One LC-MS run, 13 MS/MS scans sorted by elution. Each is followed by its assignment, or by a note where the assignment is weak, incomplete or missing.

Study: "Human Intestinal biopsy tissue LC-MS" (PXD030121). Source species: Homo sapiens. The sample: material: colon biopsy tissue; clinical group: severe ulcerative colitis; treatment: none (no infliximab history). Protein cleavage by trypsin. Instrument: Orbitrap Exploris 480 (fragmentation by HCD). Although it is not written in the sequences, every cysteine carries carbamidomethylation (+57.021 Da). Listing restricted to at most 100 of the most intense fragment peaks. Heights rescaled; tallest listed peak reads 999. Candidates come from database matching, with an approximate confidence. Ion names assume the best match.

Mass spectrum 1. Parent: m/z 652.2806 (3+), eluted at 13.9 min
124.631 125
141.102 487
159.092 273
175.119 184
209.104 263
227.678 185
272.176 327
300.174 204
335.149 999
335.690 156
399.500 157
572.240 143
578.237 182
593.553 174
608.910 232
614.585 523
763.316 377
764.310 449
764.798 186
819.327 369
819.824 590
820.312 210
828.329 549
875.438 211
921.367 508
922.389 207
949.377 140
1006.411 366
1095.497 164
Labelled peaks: 175.12 [y1], 335.15 [y2], 578.24 [y4], 763.32 [y6], 949.38 [y7], 572.24 [y9^2], 764.31 [y12^2], 828.33 [y13^2], 921.37 [y14^2], 614.59 [y14^3], 300.17 [b2], 1006.41 [b8], 819.33 [y13-H2O^2], 819.82 [y13-NH3^2], 272.18 [a2], 159.09 [immonium W]
Peptide candidates:
1) IWQCHSHGWGQQN(+0.98)CR: confident, 98%

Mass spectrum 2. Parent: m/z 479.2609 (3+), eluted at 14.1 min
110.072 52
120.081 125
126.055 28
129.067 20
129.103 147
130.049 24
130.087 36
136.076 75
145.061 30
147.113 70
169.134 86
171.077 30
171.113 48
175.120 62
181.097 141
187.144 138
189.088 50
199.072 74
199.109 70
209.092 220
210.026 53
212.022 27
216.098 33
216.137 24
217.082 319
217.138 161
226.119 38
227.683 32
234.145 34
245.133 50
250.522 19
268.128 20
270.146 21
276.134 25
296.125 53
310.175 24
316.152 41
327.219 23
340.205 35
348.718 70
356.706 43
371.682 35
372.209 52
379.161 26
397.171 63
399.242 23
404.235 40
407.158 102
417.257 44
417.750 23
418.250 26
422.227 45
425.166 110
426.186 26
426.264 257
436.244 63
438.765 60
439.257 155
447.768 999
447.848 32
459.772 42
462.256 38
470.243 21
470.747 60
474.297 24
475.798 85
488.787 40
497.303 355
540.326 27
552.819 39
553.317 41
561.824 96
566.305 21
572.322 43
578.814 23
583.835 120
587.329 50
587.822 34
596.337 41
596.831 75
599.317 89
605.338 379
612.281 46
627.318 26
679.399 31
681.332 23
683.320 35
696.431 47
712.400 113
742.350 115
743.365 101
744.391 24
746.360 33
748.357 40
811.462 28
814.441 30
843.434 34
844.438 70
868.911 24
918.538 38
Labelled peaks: 175.12 [y1], 696.43 [y5], 348.72 [y5^2], 399.24 [y6^2], 447.77 [y7^2], 497.30 [y8^2], 561.82 [y9^2], 605.34 [y10^2], 436.24 [y11^3], 679.40 [y5-NH3], 340.21 [y5-NH3^2], 438.77 [y7-H2O^2], 439.26 [y7-NH3^2], 488.79 [y8-NH3^2], 552.82 [y9-H2O^2], 596.34 [y10-H2O^2], 596.83 [y10-NH3^2], 209.09 [b2-H2O], 296.13 [b3-H2O], 425.17 [b4-H2O], 199.11 [a2], 189.09 [int. SE-CO], 199.07 [int. SE-H2O], 217.08 [int. SE], 316.15 [int. SEV], 553.32 [y9-H2O^2 M+1]
Peptide candidates:
1) EPSEVPTPK(+43.01)RPR: likely, 80%

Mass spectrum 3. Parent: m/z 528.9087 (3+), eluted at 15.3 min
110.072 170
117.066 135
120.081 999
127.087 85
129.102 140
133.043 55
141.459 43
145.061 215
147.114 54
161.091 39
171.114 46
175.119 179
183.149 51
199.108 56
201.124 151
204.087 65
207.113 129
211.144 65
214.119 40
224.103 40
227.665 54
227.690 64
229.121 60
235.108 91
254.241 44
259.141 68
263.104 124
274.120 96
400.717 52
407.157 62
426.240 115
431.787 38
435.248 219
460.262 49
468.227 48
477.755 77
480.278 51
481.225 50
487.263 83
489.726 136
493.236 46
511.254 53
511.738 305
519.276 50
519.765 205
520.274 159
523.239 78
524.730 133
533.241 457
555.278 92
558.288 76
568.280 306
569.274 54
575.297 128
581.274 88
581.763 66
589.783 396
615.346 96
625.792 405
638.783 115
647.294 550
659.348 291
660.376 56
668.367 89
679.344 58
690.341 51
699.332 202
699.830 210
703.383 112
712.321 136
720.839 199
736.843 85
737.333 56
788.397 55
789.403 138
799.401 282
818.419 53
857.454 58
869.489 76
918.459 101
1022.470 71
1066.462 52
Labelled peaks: 175.12 [y1], 460.26 [y3], 575.30 [y4], 703.38 [y5], 818.42 [y6], 489.73 [y7^2], 533.24 [y8^2], 589.78 [y9^2], 647.29 [y10^2], 720.84 [y11^2], 145.06 [b2], 407.16 [b4], 524.73 [y8-NH3^2], 581.27 [y9-NH3^2], 638.78 [y10-NH3^2], 712.32 [y11-NH3^2], 274.12 [b3-H2O], 117.07 [a2], 523.24 [prec-NH3^3], 201.12 [int. IS], 207.11 [int. SF-CO], 229.12 [int. DI], 235.11 [int. SF], 263.10 [int. FD], 120.08 [immonium F], 133.04 [immonium C(cam)]
Peptide candidates:
1) GSFDISCDKDNK(+43.01)R: probable, 85%

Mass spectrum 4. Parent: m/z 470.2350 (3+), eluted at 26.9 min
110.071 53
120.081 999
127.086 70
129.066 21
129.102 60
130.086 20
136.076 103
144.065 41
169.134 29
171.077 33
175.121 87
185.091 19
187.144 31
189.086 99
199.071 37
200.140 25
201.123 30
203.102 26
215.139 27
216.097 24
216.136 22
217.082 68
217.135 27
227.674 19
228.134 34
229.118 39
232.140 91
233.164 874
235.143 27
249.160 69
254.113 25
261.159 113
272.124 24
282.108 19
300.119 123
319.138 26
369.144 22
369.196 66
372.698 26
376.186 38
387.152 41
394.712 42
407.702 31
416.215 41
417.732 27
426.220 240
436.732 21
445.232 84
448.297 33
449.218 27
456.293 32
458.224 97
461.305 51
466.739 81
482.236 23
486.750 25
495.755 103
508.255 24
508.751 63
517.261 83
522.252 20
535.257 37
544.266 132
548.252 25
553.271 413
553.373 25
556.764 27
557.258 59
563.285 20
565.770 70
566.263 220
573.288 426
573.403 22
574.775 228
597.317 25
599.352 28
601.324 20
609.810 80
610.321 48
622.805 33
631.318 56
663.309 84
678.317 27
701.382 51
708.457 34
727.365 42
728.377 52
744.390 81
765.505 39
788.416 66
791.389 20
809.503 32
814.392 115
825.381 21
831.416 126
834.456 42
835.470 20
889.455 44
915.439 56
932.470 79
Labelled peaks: 175.12 [y1], 232.14 [y2], 369.20 [y3], 426.22 [y4], 573.29 [y5], 744.39 [y6], 372.70 [y6^2], 831.42 [y7], 416.22 [y7^2], 932.47 [y8], 466.74 [y8^2], 517.26 [y9^2], 574.78 [y10^2], 631.32 [y11^2], 261.16 [b2], 376.19 [b3], 727.37 [y6-NH3], 814.39 [y7-NH3], 407.70 [y7-NH3^2], 915.44 [y8-NH3], 458.22 [y8-NH3^2], 508.26 [y9-H2O^2], 508.75 [y9-NH3^2], 565.77 [y10-H2O^2], 566.26 [y10-NH3^2], 622.81 [y11-NH3^2], 233.16 [a2], 171.08 [int. TS-H2O], 185.09 [int. TT-H2O], 189.09 [int. TS], 199.07 [int. DT-H2O], 201.12 [int. ID-CO], 203.10 [int. TT], 217.08 [int. DT], 229.12 [int. ID], 110.07 [immonium H], 120.08 [immonium F]
Peptide candidates:
1) FIDTTSK(+43.01)FGHGR: probable, 90%

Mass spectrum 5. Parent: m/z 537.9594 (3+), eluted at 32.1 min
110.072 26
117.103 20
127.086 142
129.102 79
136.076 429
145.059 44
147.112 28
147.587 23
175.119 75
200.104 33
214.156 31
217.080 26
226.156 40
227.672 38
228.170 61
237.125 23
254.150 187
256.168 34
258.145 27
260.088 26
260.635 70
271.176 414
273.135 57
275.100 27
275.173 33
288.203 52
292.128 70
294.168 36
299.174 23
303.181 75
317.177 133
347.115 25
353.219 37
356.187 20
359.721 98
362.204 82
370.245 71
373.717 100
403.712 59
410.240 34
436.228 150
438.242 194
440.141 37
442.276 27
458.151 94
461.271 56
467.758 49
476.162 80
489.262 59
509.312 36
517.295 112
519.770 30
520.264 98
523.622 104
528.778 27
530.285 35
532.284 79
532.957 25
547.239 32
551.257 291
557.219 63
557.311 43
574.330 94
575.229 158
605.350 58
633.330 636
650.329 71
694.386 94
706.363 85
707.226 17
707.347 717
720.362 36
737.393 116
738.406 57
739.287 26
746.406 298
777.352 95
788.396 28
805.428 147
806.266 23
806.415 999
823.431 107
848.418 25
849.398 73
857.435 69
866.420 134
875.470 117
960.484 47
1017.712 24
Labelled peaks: 175.12 [y1], 288.20 [y2], 574.33 [y4], 737.39 [y5], 294.17 [b2], 147.59 [b2^2], 520.26 [b4], 260.64 [b4^2], 317.18 [b5^2], 373.72 [b6^2], 875.47 [b7], 438.24 [b7^2], 519.77 [b8^2], 271.18 [y2-NH3], 442.28 [y3-NH3], 720.36 [y5-NH3], 848.42 [y6-H2O], 849.40 [y6-NH3], 532.28 [prec-NH3^3], 110.07 [immonium H], 136.08 [immonium Y]
Peptide candidates:
1) HRPELIEYDK(+43.01)LR: probable, 90%

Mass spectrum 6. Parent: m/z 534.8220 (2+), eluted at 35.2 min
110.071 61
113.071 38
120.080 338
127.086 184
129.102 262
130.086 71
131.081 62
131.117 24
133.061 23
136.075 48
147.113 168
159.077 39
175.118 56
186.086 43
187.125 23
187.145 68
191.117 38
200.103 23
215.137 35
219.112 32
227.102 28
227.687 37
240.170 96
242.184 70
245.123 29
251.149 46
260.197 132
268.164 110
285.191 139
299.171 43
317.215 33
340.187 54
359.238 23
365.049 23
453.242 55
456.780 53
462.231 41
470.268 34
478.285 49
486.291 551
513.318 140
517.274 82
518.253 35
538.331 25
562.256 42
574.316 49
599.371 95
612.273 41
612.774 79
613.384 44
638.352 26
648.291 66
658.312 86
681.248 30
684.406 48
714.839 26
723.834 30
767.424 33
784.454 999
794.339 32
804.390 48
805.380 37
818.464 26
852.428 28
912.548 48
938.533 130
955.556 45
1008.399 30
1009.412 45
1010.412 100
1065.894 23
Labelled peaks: 147.11 [y1], 260.20 [y2], 486.29 [y4], 599.37 [y5], 784.45 [y7], 955.56 [y8], 478.29 [y8^2], 285.19 [b2], 470.27 [b4], 129.10 [y1-H2O], 130.09 [y1-NH3], 242.18 [y2-H2O], 767.42 [y7-NH3], 938.53 [y8-NH3], 268.16 [b2-NH3], 453.24 [b4-NH3], 186.09 [int. GQ], 227.10 [int. PE], 299.17 [int. GQI], 340.19 [int. IPE]
Peptide candidates:
1) LK(+43.01)GQIPEIK: probable, 85%

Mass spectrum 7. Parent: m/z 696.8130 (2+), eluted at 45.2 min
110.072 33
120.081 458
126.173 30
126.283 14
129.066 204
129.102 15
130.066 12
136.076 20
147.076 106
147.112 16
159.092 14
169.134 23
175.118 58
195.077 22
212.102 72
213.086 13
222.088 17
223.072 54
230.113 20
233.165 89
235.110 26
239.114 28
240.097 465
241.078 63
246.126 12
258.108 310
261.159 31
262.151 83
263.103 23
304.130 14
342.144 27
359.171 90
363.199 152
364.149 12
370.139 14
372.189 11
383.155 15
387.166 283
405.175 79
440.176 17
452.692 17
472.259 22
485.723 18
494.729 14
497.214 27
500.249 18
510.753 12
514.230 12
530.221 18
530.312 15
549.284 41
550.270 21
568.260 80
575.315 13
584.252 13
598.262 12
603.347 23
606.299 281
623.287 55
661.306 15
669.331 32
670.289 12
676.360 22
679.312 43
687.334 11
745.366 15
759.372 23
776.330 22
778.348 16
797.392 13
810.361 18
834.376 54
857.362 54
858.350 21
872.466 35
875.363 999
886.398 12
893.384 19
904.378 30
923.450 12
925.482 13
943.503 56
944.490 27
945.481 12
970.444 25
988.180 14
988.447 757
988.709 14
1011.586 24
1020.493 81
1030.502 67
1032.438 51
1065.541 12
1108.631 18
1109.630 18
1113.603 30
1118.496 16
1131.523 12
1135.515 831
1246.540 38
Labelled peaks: 175.12 [y1], 262.15 [y2], 363.20 [y3], 606.30 [y5], 778.35 [y7], 875.36 [y8], 988.45 [y9], 494.73 [y9^2], 1135.52 [y10], 568.26 [y10^2], 258.11 [b2], 405.18 [b3], 970.44 [y9-H2O], 485.72 [y9-H2O^2], 1118.50 [y10-NH3], 1246.54 [y11-NH3], 623.29 [y11-H2O^2], 240.10 [b2-H2O], 387.17 [b3-H2O], 500.25 [b4-H2O], 230.11 [a2], 233.17 [int. FL-CO], 261.16 [int. FL], 383.16 [int. LD(-18.01)GD], 120.08 [immonium F], 159.09 [immonium W]
Peptide candidates:
1) EQFLD(-18.01)GDGWTSR: likely, 75%
2) EQFLDGD(-18.01)GWTSR: unlikely, 15%
The peaks do not settle the modification site.

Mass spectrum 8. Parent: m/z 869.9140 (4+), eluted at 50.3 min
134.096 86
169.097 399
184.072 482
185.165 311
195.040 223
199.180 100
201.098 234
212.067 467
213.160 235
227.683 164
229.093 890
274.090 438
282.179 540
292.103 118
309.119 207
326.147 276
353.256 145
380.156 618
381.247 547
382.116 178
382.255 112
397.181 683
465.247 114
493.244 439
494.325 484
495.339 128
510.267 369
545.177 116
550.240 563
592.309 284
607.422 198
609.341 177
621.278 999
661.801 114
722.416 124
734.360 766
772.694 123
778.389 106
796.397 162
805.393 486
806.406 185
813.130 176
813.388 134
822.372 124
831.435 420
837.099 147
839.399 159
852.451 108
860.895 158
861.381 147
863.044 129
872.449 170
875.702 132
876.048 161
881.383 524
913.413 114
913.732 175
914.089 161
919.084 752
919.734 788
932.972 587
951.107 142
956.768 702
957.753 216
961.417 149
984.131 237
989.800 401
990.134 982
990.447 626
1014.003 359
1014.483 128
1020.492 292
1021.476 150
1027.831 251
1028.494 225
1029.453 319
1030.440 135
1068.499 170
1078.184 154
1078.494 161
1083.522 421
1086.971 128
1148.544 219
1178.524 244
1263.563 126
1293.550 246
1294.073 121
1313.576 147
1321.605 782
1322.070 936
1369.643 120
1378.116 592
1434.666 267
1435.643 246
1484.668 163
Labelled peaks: 550.24 [y4], 621.28 [y5], 734.36 [y6], 805.39 [y7], 1020.49 [y9], 1148.54 [y11], 1263.56 [y12], 1029.45 [y18^2], 1178.52 [y21^2], 881.38 [y24^3], 1378.12 [y25^2], 919.08 [y25^3], 1434.67 [y26^2], 956.77 [y26^3], 989.80 [y27^3], 1083.52 [y30^3], 229.09 [b2], 326.15 [b3], 397.18 [b4], 510.27 [b5], 609.34 [b6], 722.42 [b7], 212.07 [b2-NH3], 309.12 [b3-NH3], 380.16 [b4-NH3], 493.24 [b5-NH3], 592.31 [b6-NH3], 201.10 [a2], 169.10 [int. PA], 185.17 [int. IV-CO], 213.16 [int. IV], 282.18 [int. PAI], 381.25 [int. PAIV], 990.13 [y27^3 M+1]
Peptide candidates:
1) NNPAIVIIGNN(+0.98)GQIHYDHQNDGASQALASCQR: likely, 75%
2) NNPAIVIIGN(+0.98)NGQIHYDHQNDGASQALASCQR: unlikely, 15%
3) NNPAIVIIGNNGQIHYDHQN(+0.98)DGASQALASCQR: unlikely, 5%
The peaks do not settle the modification site.

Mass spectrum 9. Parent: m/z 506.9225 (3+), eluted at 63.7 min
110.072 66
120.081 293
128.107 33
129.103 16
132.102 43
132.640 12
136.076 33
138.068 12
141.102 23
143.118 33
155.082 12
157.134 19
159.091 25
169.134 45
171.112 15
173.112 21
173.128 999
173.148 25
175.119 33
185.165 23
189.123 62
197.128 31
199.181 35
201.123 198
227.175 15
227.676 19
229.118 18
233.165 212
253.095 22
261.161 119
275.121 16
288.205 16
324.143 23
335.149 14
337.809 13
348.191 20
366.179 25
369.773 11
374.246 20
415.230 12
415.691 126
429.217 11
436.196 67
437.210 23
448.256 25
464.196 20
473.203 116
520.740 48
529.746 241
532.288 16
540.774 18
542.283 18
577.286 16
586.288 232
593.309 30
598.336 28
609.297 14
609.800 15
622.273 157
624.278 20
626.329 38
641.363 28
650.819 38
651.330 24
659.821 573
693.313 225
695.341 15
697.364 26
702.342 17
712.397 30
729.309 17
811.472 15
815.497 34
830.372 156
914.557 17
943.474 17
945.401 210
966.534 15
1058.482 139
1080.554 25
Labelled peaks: 175.12 [y1], 335.15 [y2], 436.20 [y3], 622.27 [y4], 693.31 [y5], 830.37 [y6], 415.69 [y6^2], 945.40 [y7], 473.20 [y7^2], 1058.48 [y8], 529.75 [y8^2], 586.29 [y9^2], 659.82 [y10^2], 201.12 [b2], 348.19 [b3], 542.28 [b9^2], 464.20 [y7-H2O^2], 520.74 [y8-H2O^2], 577.29 [y9-H2O^2], 650.82 [y10-H2O^2], 173.13 [a2], 199.18 [int. LI-CO], 227.18 [int. LI], 229.12 [int. ID], 233.17 [int. IF-CO], 253.10 [int. DH], 261.16 [int. IF], 366.18 [int. IDH], 374.25 [int. IFL], 110.07 [immonium H], 120.08 [immonium F], 159.09 [immonium W]
Peptide candidates:
1) SIFLIDHAWTCR: confident, 99%

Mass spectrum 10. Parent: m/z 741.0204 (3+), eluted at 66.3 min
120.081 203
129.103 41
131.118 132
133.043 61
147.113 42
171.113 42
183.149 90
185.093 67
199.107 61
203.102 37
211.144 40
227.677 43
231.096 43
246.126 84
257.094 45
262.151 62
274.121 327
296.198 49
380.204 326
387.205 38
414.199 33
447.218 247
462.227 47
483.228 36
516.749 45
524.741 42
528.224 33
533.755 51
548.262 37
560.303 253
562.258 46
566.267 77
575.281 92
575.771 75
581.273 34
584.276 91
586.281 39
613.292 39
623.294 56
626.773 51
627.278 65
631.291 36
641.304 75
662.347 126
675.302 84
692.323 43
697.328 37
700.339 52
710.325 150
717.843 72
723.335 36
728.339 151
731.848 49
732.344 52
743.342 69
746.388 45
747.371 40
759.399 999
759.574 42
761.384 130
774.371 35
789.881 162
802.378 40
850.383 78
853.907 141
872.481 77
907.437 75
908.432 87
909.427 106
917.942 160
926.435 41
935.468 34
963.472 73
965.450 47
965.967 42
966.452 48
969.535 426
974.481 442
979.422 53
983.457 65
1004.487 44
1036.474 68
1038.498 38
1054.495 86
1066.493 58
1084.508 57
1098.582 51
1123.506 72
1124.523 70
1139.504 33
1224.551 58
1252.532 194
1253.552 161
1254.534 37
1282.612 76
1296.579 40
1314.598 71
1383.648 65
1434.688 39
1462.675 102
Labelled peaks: no assignments
Peptide candidates: unassigned

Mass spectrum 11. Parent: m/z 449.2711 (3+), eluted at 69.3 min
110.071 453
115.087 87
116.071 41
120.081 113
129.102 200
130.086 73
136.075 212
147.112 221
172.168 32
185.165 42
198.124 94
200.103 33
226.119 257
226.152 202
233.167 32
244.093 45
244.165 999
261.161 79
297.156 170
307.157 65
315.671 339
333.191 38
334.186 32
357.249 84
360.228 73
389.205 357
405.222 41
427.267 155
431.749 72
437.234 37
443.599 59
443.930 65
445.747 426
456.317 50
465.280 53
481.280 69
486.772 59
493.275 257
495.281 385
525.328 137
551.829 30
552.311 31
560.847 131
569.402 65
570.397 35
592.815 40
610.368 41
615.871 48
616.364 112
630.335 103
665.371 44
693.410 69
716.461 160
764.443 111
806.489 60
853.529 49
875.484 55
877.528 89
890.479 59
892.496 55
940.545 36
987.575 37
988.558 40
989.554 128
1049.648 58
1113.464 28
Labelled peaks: 147.11 [y1], 244.17 [y2], 357.25 [y3], 456.32 [y4], 569.40 [y5], 853.53 [y7], 427.27 [y7^2], 1049.65 [y9], 525.33 [y9^2], 560.85 [y10^2], 226.12 [b2], 297.16 [b3], 493.28 [b5], 630.34 [b6], 315.67 [b6^2], 389.21 [b7^2], 890.48 [b8], 445.75 [b8^2], 989.55 [b9], 495.28 [b9^2], 129.10 [y1-H2O], 130.09 [y1-NH3], 616.36 [y11-NH3^2], 307.16 [b6-NH3^2], 437.23 [b8-NH3^2], 486.77 [b9-NH3^2], 198.12 [a2], 465.28 [a5], 443.60 [prec-NH3^3], 200.10 [int. QA], 233.17 [int. FL-CO], 261.16 [int. FL], 334.19 [int. PVH], 360.23 [int. FLV], 405.22 [int. APVH], 693.41 [int. PVHFLV], 110.07 [immonium H], 120.08 [immonium F], 443.93 [prec-NH3^3 M+1]
Peptide candidates:
1) PQAPVHFLVIPK: confident, 99%

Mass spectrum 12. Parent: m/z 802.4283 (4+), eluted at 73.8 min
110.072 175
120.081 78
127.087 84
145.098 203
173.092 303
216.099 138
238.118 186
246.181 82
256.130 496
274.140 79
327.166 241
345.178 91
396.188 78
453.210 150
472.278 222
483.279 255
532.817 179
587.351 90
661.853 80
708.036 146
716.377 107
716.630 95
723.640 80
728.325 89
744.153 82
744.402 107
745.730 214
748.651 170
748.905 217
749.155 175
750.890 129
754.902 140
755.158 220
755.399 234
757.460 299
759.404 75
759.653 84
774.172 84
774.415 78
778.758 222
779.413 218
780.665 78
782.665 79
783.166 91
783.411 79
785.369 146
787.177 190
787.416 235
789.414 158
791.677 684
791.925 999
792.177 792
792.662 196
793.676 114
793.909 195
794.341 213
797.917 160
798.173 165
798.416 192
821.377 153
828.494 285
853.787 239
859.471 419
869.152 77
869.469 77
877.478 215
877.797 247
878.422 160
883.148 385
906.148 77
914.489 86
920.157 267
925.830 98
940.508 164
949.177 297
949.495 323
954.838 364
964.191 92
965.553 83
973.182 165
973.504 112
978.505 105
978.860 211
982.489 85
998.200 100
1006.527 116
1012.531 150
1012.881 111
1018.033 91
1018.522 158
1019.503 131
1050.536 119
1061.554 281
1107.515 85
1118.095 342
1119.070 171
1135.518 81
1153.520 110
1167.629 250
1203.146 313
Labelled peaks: 587.35 [y5], 757.46 [y7], 828.49 [y8], 965.55 [y9], 483.28 [y9^2], 532.82 [y10^2], 661.85 [y12^2], 1018.03 [y18^2], 1061.55 [y19^2], 708.04 [y19^3], 1118.10 [y20^2], 745.73 [y20^3], 1167.63 [y21^2], 778.76 [y21^3], 1203.15 [y22^2], 859.47 [y23^3], 883.15 [y24^3], 925.83 [y25^3], 954.84 [y26^3], 759.40 [y28^4], 173.09 [b2], 274.14 [b3], 345.18 [b4], 750.89 [b15^2], 973.50 [y17-H2O^2], 256.13 [b3-H2O], 327.17 [b4-H2O], 785.37 [b8-NH3], 798.42 [b16-H2O^2], 145.10 [a2], 797.92 [prec-H2O^4], 798.17 [prec-NH3^4], 110.07 [immonium H], 759.65 [y28^4 M+1]
Peptide candidates:
1) ATTASQAK(+43.01)AVLSAEQLRDEEVHAGLGELLR: probable, 85%

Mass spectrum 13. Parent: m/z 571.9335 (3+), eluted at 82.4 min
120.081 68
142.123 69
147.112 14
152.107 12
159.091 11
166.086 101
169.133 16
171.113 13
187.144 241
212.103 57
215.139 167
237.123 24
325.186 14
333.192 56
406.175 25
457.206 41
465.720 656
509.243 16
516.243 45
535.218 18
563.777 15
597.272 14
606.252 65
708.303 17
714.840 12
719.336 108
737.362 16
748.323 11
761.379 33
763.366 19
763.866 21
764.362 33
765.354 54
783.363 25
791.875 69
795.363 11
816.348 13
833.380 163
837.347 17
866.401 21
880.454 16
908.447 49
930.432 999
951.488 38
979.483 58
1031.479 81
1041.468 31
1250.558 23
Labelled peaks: no assignments
Peptide candidates: unknown